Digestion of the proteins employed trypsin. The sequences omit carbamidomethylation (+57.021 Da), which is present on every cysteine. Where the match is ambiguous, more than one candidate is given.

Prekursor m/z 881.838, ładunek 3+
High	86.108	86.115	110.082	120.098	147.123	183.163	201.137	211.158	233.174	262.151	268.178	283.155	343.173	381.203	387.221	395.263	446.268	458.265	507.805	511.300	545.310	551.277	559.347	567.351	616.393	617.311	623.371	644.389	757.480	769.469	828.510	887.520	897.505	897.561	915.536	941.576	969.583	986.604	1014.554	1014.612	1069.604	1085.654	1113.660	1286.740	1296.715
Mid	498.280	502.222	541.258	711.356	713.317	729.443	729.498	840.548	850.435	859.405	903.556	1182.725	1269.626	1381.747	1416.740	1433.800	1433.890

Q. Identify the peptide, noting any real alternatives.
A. RIGFAVIASVVNSFLQTAPIIALDK, secure, 99%

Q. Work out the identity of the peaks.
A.
ion	m/z
b6	644.389
a10	986.604
y21++	1085.654
y7	769.469
b9-H2O	897.505
b8	828.510
b7	757.480
b10	1014.612
y4	446.268
APII internal	395.263
b9	915.536
y10	1069.604
y5	559.347
b5	545.310
b11	1113.660
b9++	458.265
y9	941.576
a6	616.393
PIIALD internal	623.371
b13-H2O	1296.715
b10++	507.805
y11	1182.725
y8	840.548

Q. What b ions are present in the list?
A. b5, b6, b7, b8, b9, b10 and b11.

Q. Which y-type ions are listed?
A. y4, y5, y7, y8, y9, y10, y11 and y21.

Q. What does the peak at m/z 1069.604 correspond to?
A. Assignment for m/z 1069.604: y10, i.e. the last 10 residues (QTAPIIALDK), charge 1+.